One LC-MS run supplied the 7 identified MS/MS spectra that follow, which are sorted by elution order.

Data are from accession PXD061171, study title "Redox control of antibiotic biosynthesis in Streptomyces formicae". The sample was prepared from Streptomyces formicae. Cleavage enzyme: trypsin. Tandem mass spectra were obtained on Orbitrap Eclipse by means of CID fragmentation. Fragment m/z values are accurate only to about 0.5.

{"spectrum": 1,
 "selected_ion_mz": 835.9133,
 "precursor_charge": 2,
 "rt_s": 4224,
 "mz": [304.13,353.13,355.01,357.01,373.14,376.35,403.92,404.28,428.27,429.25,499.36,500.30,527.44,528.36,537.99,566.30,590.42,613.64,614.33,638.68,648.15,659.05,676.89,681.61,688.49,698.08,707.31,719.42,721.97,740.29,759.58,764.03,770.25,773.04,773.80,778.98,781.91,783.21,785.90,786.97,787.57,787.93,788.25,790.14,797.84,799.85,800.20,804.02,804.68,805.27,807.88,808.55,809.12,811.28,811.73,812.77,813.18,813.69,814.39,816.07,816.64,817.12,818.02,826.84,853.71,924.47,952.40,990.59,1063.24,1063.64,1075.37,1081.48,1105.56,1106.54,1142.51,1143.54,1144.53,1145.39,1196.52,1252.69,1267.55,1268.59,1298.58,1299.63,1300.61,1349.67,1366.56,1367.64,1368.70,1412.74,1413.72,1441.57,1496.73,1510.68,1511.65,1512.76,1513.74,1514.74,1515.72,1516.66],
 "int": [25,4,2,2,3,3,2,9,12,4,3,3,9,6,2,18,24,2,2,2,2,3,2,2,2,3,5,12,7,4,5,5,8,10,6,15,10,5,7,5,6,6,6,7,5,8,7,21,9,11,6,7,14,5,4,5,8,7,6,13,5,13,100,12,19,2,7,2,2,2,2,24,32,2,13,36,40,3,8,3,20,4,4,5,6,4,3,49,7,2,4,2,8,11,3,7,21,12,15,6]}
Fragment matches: y(2) (304.13), y(4) (566.30), y(8) (952.40), y(9) (1081.48), y(10) (1196.52), y(11) (1267.55), b(1) (404.28), b(3) (590.42), b(4) (719.42), b(7) (990.59), b(8) (1105.56), b(9) (1252.69), b(10) (1367.64), b(11) (1496.73), b(10)-H2O (1349.67), a(1) (376.35), precursor-H2O(2+) (826.84), b(8)+i (1106.54), y(11)+i (1268.59), b(10)+i (1368.70)
Interpretation: (tmtpro)-VADELGTDFDER (almost certain, 99%)
PTMs: a TMTpro tag on the N-terminus
Precursor error: +0.0 ppm
Share of listed intensity explained: 29%
Bond coverage: 9 of 11
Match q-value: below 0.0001

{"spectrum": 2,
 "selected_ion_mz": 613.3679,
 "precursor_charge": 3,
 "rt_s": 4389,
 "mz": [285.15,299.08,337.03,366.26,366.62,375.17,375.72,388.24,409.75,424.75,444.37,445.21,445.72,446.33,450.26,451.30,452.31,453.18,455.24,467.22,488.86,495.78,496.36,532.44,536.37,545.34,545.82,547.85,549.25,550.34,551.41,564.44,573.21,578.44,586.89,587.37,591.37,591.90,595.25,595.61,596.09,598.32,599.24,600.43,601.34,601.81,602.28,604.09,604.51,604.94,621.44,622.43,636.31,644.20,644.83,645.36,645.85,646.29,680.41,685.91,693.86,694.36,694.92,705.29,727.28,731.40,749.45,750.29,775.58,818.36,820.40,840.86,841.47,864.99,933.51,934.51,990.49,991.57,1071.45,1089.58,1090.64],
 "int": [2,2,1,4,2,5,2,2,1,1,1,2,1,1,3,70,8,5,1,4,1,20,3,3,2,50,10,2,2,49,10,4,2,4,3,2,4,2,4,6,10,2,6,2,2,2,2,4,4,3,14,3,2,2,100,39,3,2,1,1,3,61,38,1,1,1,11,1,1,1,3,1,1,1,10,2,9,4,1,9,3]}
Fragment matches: y(1) (451.30), y(2) (550.34), y(3) (621.44), y(4) (749.45), y(4)(2+) (375.17), b(5) (820.40), b(6) (933.51), b(6)(2+) (467.22), b(7) (990.49), b(7)(2+) (495.78), b(8) (1089.58), b(8)(2+) (545.34), b(10)(2+) (644.83), b(11)(2+) (694.36), y(2)-H2O (532.44), y(1)+i (452.31), y(2)+i (551.41), y(3)+i (622.43), y(4)+i (750.29), b(6)+i (934.51), b(7)+i (991.57), b(8)+i (1090.64)
Interpretation: (tmtpro)-SVVDDIGVQAVK(tmtpro) (almost certain, 99%)
PTMs: a TMTpro tag on the N-terminus and a TMTpro tag on K12
Precursor error: +0.7 ppm
Share of listed intensity explained: 67%
Bond coverage: 7 of 11
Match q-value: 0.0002

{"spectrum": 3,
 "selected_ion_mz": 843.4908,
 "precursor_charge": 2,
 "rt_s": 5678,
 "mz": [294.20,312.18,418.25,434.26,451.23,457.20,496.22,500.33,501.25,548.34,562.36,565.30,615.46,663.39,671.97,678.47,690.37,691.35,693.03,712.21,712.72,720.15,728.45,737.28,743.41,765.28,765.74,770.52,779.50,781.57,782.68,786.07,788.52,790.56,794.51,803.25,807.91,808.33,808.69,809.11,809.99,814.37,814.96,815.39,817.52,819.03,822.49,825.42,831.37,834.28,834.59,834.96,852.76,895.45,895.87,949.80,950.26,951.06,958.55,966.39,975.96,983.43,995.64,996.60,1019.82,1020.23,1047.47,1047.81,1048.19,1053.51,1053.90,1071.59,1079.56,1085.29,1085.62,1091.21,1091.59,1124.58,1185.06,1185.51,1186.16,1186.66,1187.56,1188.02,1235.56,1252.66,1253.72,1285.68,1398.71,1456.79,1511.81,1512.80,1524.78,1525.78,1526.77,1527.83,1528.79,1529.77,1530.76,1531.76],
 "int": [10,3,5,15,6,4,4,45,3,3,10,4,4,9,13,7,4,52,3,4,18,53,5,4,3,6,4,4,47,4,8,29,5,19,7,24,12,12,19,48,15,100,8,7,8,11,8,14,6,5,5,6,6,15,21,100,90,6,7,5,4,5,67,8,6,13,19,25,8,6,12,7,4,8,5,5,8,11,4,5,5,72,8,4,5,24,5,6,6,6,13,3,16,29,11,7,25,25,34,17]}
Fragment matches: y(4) (500.33), y(5) (615.46), y(6) (728.45), y(9) (995.64), y(10) (1124.58), y(11) (1252.66), b(1) (434.26), b(2) (562.36), b(3) (691.35), b(4) (788.52), b(6) (958.55), b(7) (1071.59), b(8) (1186.66), b(9) (1285.68), b(10) (1398.71), b(11) (1511.81), b(4)-H2O (770.52), b(7)-H2O (1053.51), a(3) (663.39), a(5) (817.52), precursor-H2O(2+) (834.59), y(4)+i (501.25), y(9)+i (996.60), b(8)+i (1187.56), y(11)+i (1253.72), b(11)+i (1512.80)
Interpretation: (tmtpro)-EQEPGLLDVLIR (almost certain, 99%)
PTMs: a TMTpro tag on the N-terminus
Precursor error: -0.8 ppm
Share of listed intensity explained: 27%
Bond coverage: 10 of 11
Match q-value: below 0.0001

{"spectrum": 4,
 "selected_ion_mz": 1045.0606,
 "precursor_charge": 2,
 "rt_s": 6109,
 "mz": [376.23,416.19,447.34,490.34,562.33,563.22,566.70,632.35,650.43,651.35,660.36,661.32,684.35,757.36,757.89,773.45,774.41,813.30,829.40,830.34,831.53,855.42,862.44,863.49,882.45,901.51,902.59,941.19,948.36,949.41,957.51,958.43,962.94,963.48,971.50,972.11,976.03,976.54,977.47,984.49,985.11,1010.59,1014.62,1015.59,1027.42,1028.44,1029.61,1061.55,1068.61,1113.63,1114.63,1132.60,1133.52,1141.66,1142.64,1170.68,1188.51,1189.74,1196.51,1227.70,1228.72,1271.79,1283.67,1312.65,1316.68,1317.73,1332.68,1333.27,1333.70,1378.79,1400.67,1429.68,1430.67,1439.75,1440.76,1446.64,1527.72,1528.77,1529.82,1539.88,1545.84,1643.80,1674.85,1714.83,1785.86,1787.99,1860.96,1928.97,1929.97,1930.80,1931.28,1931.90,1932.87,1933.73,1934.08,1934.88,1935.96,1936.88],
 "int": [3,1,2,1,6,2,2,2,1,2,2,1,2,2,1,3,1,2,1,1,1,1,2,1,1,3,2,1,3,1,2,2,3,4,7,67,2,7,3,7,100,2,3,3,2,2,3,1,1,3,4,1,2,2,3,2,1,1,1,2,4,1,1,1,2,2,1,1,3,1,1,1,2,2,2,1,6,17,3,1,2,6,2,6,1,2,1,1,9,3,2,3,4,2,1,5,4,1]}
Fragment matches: y(7) (757.36), y(10) (1028.44), y(15) (1527.72), b(1) (376.23), b(3) (562.33), b(7) (948.36), y(10)-H2O (1010.59), b(9)-H2O (1114.63), b(3)+i (563.22), b(7)+i (949.41)
Interpretation: (tmtpro)-AADGAEELAAELVELGAR (highly likely, 90%)
PTMs: a TMTpro tag on the N-terminus
Precursor error: +2.1 ppm
Share of listed intensity explained: 8%
Bond coverage: 5 of 17
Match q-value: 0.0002

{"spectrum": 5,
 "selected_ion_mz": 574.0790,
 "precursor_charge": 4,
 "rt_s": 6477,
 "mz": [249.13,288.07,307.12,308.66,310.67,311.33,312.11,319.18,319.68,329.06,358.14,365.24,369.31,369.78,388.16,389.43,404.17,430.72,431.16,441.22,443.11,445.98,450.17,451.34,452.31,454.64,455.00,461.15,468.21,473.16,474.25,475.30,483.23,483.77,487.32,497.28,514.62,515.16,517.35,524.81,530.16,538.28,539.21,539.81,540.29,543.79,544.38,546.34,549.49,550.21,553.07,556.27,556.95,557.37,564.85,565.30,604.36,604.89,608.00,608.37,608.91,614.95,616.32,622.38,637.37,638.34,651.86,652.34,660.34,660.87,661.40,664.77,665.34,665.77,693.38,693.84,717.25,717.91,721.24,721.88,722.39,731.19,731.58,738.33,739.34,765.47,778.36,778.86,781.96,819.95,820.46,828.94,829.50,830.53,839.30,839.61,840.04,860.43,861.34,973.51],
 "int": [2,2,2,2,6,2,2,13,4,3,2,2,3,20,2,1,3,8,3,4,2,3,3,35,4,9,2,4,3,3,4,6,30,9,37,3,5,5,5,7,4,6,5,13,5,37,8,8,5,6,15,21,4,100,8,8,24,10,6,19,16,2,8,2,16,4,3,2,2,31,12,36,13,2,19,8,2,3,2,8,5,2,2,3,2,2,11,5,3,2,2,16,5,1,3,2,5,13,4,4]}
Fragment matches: y(1) (451.34), y(2) (637.37), y(2)(2+) (319.18), y(3) (738.33), y(3)(2+) (369.78), y(6)(2+) (483.23), y(7)(2+) (539.81), y(8)(2+) (604.36), y(9)(2+) (660.87), y(11)(2+) (781.96), b(2) (517.35), b(3) (616.32), b(5) (860.43), b(6) (973.51), b(6)(2+) (487.32), b(7)(2+) (543.79), b(8)(2+) (608.37), b(9)(2+) (664.77), b(10)(2+) (693.38), b(12)(2+) (778.36), b(13)(2+) (828.94), y(1)+i (452.31), y(2)+i (638.34), y(3)+i (739.34), b(5)+i (861.34)
Interpretation: (tmtpro)-DPVDELIELGGITWK(tmtpro) (almost certain, 99%)
PTMs: a TMTpro tag on the N-terminus and a TMTpro tag on K15
Precursor error: +0.3 ppm
Share of listed intensity explained: 48%
Bond coverage: 12 of 14
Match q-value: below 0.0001

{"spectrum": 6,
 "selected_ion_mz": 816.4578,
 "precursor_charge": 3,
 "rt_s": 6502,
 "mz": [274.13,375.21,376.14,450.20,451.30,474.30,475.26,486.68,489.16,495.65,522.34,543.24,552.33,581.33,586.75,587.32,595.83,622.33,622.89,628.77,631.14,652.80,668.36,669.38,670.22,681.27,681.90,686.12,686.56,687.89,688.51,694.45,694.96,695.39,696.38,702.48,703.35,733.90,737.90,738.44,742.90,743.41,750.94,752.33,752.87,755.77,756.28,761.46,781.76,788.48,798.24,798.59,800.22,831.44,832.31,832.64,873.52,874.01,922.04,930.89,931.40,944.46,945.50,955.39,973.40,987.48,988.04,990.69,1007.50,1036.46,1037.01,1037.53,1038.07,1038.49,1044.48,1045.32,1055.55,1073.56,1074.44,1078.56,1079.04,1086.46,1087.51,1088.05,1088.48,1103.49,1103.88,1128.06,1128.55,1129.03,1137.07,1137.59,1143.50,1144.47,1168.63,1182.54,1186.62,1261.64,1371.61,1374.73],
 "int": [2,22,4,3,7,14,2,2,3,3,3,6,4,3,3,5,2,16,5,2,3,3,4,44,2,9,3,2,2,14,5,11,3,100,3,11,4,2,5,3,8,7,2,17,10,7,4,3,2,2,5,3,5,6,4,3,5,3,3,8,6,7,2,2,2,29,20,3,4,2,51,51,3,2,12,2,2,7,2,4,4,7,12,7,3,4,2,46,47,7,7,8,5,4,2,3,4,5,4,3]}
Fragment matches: y(2) (274.13), y(3) (375.21), y(4) (474.30), y(5) (587.32), y(6) (702.48), y(7) (831.44), y(8) (944.46), y(9) (1073.56), y(10) (1186.62), b(4) (761.46), b(8) (1103.49), b(10) (1261.64), b(11) (1374.73), b(11)(2+) (687.89), b(12)(2+) (752.33), b(16)(2+) (987.48), b(17)(2+) (1037.53), b(18)(2+) (1087.51), b(19)(2+) (1137.59), b(10)-H2O(2+) (622.33), b(19)-H2O(2+) (1128.55), y(3)+i (376.14), y(4)+i (475.26), y(6)+i (703.35), y(7)+i (832.31), y(8)+i (945.50), y(9)+i (1074.44)
Interpretation: (tmtpro)-LDEVAGTLSALEIEDLVTVR (highly likely, 90%)
PTMs: a TMTpro tag on the N-terminus
Precursor error: +1.0 ppm
Share of listed intensity explained: 36%
Bond coverage: 12 of 19
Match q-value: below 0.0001

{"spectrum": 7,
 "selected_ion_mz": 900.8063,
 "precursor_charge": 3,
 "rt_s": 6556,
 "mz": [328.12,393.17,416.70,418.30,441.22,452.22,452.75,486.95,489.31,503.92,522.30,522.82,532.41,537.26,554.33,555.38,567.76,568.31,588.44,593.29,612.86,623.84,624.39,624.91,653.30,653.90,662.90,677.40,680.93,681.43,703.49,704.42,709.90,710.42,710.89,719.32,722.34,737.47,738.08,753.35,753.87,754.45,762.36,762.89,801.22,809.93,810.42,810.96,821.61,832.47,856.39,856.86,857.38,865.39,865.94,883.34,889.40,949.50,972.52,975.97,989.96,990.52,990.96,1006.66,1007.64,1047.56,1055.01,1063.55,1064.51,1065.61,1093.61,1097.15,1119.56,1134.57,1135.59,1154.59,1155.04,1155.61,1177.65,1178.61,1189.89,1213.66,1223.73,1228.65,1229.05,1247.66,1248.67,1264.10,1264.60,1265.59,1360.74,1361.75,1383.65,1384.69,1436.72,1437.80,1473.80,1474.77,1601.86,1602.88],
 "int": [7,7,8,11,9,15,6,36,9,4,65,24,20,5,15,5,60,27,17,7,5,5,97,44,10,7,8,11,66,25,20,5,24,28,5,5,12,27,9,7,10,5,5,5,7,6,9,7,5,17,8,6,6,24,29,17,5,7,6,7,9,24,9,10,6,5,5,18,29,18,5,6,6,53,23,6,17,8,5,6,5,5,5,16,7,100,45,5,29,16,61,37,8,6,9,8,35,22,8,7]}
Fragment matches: y(3) (393.17), y(5) (593.29), y(6) (722.34), y(7) (821.61), y(8) (949.50), y(9) (1064.51), y(10) (1177.65), y(11) (1264.60), b(1) (418.30), b(4) (703.49), b(7) (1006.66), b(8) (1093.61), b(11) (1436.72), b(16)(2+) (989.96), b(19)(2+) (1155.04), y(9)-NH3 (1047.56), b(11)-H2O(2+) (709.90), b(7)+i (1007.64), y(9)+i (1065.61), y(11)+i (1265.59), b(11)+i (1437.80)
Interpretation: (tmtpro)-LDLGGFVSETISLDQVEEAFAR (almost certain, 98%)
PTMs: a TMTpro tag on the N-terminus
Precursor error: -0.3 ppm
Share of listed intensity explained: 15%
Bond coverage: 12 of 21
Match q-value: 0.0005